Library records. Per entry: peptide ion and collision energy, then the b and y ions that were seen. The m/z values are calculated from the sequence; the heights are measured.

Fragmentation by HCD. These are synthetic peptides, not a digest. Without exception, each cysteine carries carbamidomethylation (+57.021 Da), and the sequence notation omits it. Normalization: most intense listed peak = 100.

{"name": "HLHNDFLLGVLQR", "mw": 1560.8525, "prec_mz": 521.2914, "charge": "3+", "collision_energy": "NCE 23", "ions": [[175.119, 2, "y(1)"], [208.634, 1, "y(3)^2"], [251.150, 1, "b(2)"], [251.630, 1, "b(4)^2"], [258.169, 2, "y(4)^2"], [286.679, 1, "y(5)^2"], [303.178, 6, "y(2)"], [309.143, 21, "b(5)^2"], [343.221, 16, "y(6)^2"], [382.677, 47, "b(6)^2"], [388.209, 1, "b(3)"], [399.763, 3, "y(7)^2"], [416.262, 19, "y(3)"], [439.219, 69, "b(7)^2"], [495.761, 35, "b(8)^2"], [502.252, 1, "b(4)"], [515.330, 11, "y(4)"], [524.272, 21, "b(9)^2"], [572.352, 100, "y(5)"], [573.806, 6, "b(10)^2"], [617.279, 7, "b(5)"], [630.348, 1, "b(11)^2"], [656.362, 1, "y(11)^2"], [685.436, 57, "y(6)"], [694.378, 1, "b(12)^2"], [712.904, 1, "y(12)^2"], [764.347, 24, "b(6)"], [798.520, 10, "y(7)"], [877.432, 30, "b(7)"], [945.588, 2, "y(8)"], [990.516, 1, "b(8)"], [1047.537, 2, "b(9)"], [1060.615, 1, "y(9)"], [1146.605, 1, "b(10)"]]}

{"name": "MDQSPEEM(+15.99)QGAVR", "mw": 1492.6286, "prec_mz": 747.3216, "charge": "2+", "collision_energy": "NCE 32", "ions": [[175.119, 11, "y(1)"], [247.075, 16, "b(2)"], [274.187, 5, "y(2)"], [345.224, 3, "y(3)"], [375.133, 25, "b(3)"], [402.246, 11, "y(4)"], [462.165, 16, "b(4)"], [516.743, 47, "y(9)^2"], [530.305, 9, "y(5)"], [560.259, 8, "y(10)^2"], [677.340, 12, "y(6)"], [806.383, 15, "y(7)"], [935.425, 11, "y(8)"], [1032.478, 100, "y(9)"], [1119.510, 30, "y(10)"], [1247.568, 3, "y(11)"], [1362.595, 2, "y(12)"]]}

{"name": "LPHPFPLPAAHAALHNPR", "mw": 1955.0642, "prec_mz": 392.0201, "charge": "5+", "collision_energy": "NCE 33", "ions": [[175.119, 48, "y(1)"], [211.144, 35, "b(2)"], [262.140, 11, "y(4)^2"], [272.172, 29, "y(2)"], [296.666, 5, "b(5)^2"], [348.203, 21, "b(3)"], [385.544, 42, "y(11)^3"], [386.215, 32, "y(3)"], [458.249, 51, "y(8)^2"], [493.768, 32, "y(9)^2"], [523.274, 30, "y(4)"], [529.286, 35, "y(10)^2"], [577.812, 100, "y(11)^2"], [592.324, 26, "b(5)"], [636.358, 18, "y(5)"], [682.881, 7, "y(13)^2"], [689.377, 14, "b(6)"], [707.395, 43, "y(6)"], [778.432, 42, "y(7)"], [915.491, 14, "y(8)"]]}

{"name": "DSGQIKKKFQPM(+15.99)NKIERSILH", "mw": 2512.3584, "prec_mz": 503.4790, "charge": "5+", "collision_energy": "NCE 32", "ions": [[156.077, 100, "y(1)"], [203.066, 17, "b(2)"], [269.161, 7, "y(2)"], [313.193, 3, "y(5)^2"], [332.538, 1, "y(8)^3"], [377.714, 3, "y(6)^2"], [388.146, 3, "b(4)"], [434.256, 16, "y(7)^2"], [443.261, 2, "b(8)^2"], [451.915, 17, "y(11)^3"], [469.277, 2, "y(4)"], [498.303, 6, "y(8)^2"], [543.624, 4, "y(13)^3"], [555.325, 12, "y(9)^2"], [580.825, 2, "b(10)^2"], [586.322, 8, "y(14)^3"], [587.322, 3, "b(15)^3"], [628.843, 2, "y(10)^2"], [629.021, 8, "y(15)^3"], [629.351, 9, "b(11)^2"], [630.336, 2, "b(16)^3"], [671.719, 10, "y(16)^3"], [677.369, 29, "y(11)^2"], [709.414, 6, "y(17)^3"], [749.076, 5, "b(19)^3"], [754.421, 4, "y(6)"], [814.932, 3, "y(13)^2"], [867.505, 3, "y(7)"], [943.027, 2, "y(15)^2"], [1199.673, 1, "y(20)^2"]]}

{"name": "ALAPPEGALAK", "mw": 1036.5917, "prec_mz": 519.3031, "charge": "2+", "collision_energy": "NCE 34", "ions": [[147.113, 9, "y(1)"], [185.128, 62, "b(2)"], [218.150, 5, "y(2)"], [256.166, 12, "b(3)"], [331.234, 2, "y(3)"], [343.198, 21, "y(7)^2"], [391.724, 100, "y(8)^2"], [402.271, 2, "y(4)"], [427.243, 2, "y(9)^2"], [459.293, 8, "y(5)"], [588.335, 5, "y(6)"], [636.335, 18, "b(7)"], [685.388, 77, "y(7)"], [707.372, 4, "b(8)"], [782.441, 75, "y(8)"], [853.478, 23, "y(9)"]]}

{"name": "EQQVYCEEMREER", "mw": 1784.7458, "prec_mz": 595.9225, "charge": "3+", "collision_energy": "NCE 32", "ions": [[175.119, 11, "y(1)"], [258.108, 7, "b(2)"], [304.162, 12, "y(2)"], [360.677, 8, "y(5)^2"], [386.167, 1, "b(3)"], [425.198, 5, "y(6)^2"], [433.204, 1, "y(3)"], [489.719, 6, "y(7)^2"], [569.734, 28, "y(8)^2"], [651.266, 100, "y(9)^2"], [700.800, 47, "y(10)^2"], [764.830, 48, "y(11)^2"]]}

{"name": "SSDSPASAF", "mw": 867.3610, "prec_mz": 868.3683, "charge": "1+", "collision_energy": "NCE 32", "ions": [[166.086, 16, "y(1)"], [175.071, 9, "b(2)"], [290.098, 21, "b(3)"], [377.130, 37, "b(4)"], [474.183, 15, "b(5)"], [492.245, 100, "y(5)"], [545.220, 25, "b(6)"], [579.277, 11, "y(6)"], [632.252, 17, "b(7)"], [703.289, 14, "b(8)"]]}

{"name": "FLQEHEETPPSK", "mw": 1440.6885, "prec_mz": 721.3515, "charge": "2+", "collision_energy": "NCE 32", "ions": [[147.113, 12, "y(1)"], [234.145, 7, "y(2)"], [261.160, 13, "b(2)"], [331.198, 30, "y(3)"], [389.218, 11, "b(3)"], [428.250, 100, "y(4)"], [462.725, 10, "y(8)^2"], [507.730, 3, "b(8)^2"], [518.261, 6, "b(4)"], [527.246, 4, "y(9)^2"], [529.298, 17, "y(5)"], [556.256, 3, "b(9)^2"], [591.275, 13, "y(10)^2"], [647.817, 17, "y(11)^2"], [655.320, 10, "b(5)"], [658.341, 7, "y(6)"], [784.362, 12, "b(6)"], [787.383, 17, "y(7)"], [913.405, 17, "b(7)"], [924.442, 27, "y(8)"], [1014.453, 35, "b(8)"], [1053.485, 21, "y(9)"], [1111.505, 3, "b(9)"], [1181.543, 13, "y(10)"], [1294.627, 2, "y(11)"], [1295.590, 1, "b(11)"]]}

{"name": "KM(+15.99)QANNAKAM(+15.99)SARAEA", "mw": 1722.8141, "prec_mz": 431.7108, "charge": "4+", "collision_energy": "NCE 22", "ions": [[202.602, 4, "b(3)^2"], [238.120, 5, "b(4)^2"], [276.138, 5, "b(2)"], [290.135, 1, "y(3)"], [295.142, 13, "b(5)^2"], [302.656, 1, "y(6)^2"], [352.163, 10, "b(6)^2"], [374.179, 2, "b(10)^3"], [376.174, 2, "y(7)^2"], [379.189, 4, "y(11)^3"], [387.682, 4, "b(7)^2"], [403.190, 2, "b(11)^3"], [404.196, 37, "b(3)"], [411.692, 9, "y(8)^2"], [417.203, 4, "y(12)^3"], [446.236, 19, "y(4)"], [475.233, 25, "b(4)"], [475.740, 44, "y(9)^2"], [478.903, 2, "b(13)^3"], [487.248, 6, "b(9)^2"], [502.582, 2, "b(14)^3"], [511.258, 68, "y(10)^2"], [517.273, 6, "y(5)"], [545.596, 40, "b(15)^3"], [560.766, 4, "b(10)^2"], [568.280, 100, "y(11)^2"], [589.276, 12, "b(5)"], [604.305, 16, "y(6)"], [625.301, 27, "y(12)^2"], [703.319, 3, "b(6)"], [751.340, 4, "y(7)"], [822.377, 7, "y(8)"]]}

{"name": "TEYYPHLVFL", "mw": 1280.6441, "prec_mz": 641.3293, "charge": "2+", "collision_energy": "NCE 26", "ions": [[132.102, 12, "y(1)"], [231.098, 100, "b(2)"], [279.170, 45, "y(2)"], [394.161, 27, "b(3)"], [396.172, 2, "b(6)^2"], [452.714, 8, "b(7)^2"], [491.323, 1, "y(4)"], [502.248, 9, "b(8)^2"], [526.284, 4, "y(8)^2"], [557.224, 3, "b(4)"], [575.782, 4, "b(9)^2"], [590.805, 1, "y(9)^2"], [628.382, 8, "y(5)"], [654.277, 1, "b(5)"], [725.434, 47, "y(6)"], [791.336, 3, "b(6)"], [888.498, 20, "y(7)"], [904.420, 8, "b(7)"], [1003.488, 30, "b(8)"], [1051.561, 54, "y(8)"], [1150.557, 10, "b(9)"], [1180.604, 2, "y(9)"]]}

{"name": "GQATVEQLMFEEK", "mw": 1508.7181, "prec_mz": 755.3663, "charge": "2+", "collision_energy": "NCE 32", "ions": [[147.113, 12, "y(1)"], [186.087, 83, "b(2)"], [257.124, 37, "b(3)"], [276.155, 21, "y(2)"], [358.172, 16, "b(4)"], [405.198, 19, "y(3)"], [457.241, 2, "b(5)"], [552.266, 53, "y(4)"], [683.307, 51, "y(5)"], [796.391, 34, "y(6)"], [924.450, 30, "y(7)"], [1053.492, 100, "y(8)"], [1152.561, 48, "y(9)"], [1253.608, 50, "y(10)"], [1324.645, 37, "y(11)"]]}